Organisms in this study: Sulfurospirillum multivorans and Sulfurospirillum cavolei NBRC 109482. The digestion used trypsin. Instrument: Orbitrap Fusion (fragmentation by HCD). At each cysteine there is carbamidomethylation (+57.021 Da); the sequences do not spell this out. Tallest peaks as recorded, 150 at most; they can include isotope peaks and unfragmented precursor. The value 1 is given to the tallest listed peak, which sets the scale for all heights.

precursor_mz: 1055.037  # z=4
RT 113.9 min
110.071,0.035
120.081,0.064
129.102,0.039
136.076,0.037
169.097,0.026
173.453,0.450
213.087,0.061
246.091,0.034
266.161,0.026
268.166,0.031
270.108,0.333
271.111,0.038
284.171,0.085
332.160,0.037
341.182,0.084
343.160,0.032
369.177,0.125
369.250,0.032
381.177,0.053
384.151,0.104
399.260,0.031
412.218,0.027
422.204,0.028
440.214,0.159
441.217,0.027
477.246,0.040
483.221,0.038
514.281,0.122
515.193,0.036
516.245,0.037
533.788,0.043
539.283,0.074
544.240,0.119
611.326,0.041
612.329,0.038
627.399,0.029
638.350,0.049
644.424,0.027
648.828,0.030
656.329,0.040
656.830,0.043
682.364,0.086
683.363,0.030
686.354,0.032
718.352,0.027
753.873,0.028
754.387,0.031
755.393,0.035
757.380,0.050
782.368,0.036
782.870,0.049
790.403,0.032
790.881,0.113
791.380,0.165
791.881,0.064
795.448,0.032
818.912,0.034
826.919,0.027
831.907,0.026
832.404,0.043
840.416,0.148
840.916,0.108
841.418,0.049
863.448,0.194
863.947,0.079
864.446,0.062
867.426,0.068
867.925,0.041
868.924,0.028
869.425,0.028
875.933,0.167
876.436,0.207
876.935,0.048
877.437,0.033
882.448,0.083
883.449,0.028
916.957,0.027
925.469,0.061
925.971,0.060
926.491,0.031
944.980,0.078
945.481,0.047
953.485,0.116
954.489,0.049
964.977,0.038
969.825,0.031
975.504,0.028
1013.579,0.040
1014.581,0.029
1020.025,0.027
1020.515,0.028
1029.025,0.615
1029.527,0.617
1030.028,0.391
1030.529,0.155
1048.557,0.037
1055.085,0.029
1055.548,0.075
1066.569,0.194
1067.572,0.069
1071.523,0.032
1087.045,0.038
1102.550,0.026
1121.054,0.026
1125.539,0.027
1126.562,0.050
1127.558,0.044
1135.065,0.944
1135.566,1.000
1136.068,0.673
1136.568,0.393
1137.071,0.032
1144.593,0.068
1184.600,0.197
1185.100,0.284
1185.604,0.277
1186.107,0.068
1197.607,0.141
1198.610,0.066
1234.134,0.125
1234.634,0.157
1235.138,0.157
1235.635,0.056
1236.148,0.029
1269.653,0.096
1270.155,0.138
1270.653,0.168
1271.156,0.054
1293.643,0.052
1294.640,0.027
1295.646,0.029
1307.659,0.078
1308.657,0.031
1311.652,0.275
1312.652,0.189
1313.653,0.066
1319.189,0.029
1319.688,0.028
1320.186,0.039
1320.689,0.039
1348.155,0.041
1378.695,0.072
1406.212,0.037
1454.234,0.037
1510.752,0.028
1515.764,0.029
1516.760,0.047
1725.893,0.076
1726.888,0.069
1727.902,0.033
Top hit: EGFVHLAQAIMNPGDVAVVPDPAYPIHAYAFMIAGGNVHK (confidence 99%)
PTMs: none | Elemental formula: C194H290N50O52S2 | Monoisotopic mass: 4216.1027 Da | Share of listed intensity explained: 86% | Observed mass: 4216.119 Da | Residues whose order the peaks leave open: E1-A7, P13-D15, P20-D21, P22-A23, P25-I26, A30-F31, G35-V38, H39-K40
Peak labels: immonium H at 110.07; immonium F at 120.08; y1-H2O at 129.10; immonium Y at 136.08; int(PA) at 169.10; int(PD) at 213.09; int(MN) at 246.09; y2-H2O at 266.16; int(PGD) at 270.11; int(PGD) M+1 at 271.11; y2 at 284.17; int(PAY) at 332.16; int(GDVA) at 343.16; int(PGDV) at 369.18; int(VAVV) at 369.25; int(PDPA) at 381.18; int(NPGD) at 384.15; int(PGDVA) at 440.21; int(PGDVA) M+1 at 441.22; b9++ at 477.25; b10++ at 533.79; int(PGDVAV) at 539.28; int(PDPAY) at 544.24; y6 at 611.33; b12++ at 656.33; b12++ M+1 at 656.83; y7 at 682.36; y7 M+1 at 683.36; y19+++ at 686.35; b7 at 754.39; b15-NH3++ at 782.37; b15-NH3++ M+1 at 782.87; b15++ at 790.88; b15++ M+1 at 791.38; b15++ M+2 at 791.88; y8 at 795.45; b16-NH3++ at 831.91; b16-NH3++ M+1 at 832.40; b16++ at 840.42; b16++ M+1 at 840.92; b16++ M+2 at 841.42; y16++ at 863.45; y16++ M+1 at 863.95; y16++ M+2 at 864.45; b17-NH3++ at 867.43; b17-NH3++ M+1 at 867.93; b17++ at 875.93; b17++ M+1 at 876.44; b17++ M+2 at 876.94; b17++ M+3 at 877.44; b8 at 882.45; b8 M+1 at 883.45; b18-NH3++ at 916.96; b18++ at 925.47; b18++ M+1 at 925.97; y9 at 926.49; y17++ at 944.98; y17++ M+1 at 945.48; b9 at 953.49; b9 M+1 at 954.49; y19++ at 1029.03; y19++ M+1 at 1029.53; y19++ M+2 at 1030.03; y19++ M+3 at 1030.53; b10-H2O at 1048.56; b10 at 1066.57; b10 M+1 at 1067.57; b22-NH3++ at 1121.05; y21-NH3++ at 1126.56; y21++ at 1135.07; y21++ M+1 at 1135.57; y21++ M+2 at 1136.07; y21++ M+3 at 1136.57; y11 at 1144.59; y22++ at 1184.60; y22++ M+1 at 1185.10; y22++ M+2 at 1185.60; y22++ M+3 at 1186.11; b11 at 1197.61; b11 M+1 at 1198.61; y23++ at 1234.13; y23++ M+1 at 1234.63; y23++ M+2 at 1235.14; y23++ M+3 at 1235.64; y24++ at 1269.65; y24++ M+1 at 1270.16; y24++ M+2 at 1270.65; y24++ M+3 at 1271.16; b12-H2O at 1293.64; b12-H2O M+1 at 1294.64; b12-H2O M+2 at 1295.65; y12 at 1307.66; y12 M+1 at 1308.66; b12 at 1311.65; b12 M+1 at 1312.65; b12 M+2 at 1313.65; y25++ at 1319.19; y25++ M+1 at 1319.69; y25++ M+2 at 1320.19; y25++ M+3 at 1320.69; y13 at 1378.70; y29++ at 1510.75; y14 at 1515.76; y14 M+1 at 1516.76; y16 at 1725.89; y16 M+1 at 1726.89; y16 M+2 at 1727.90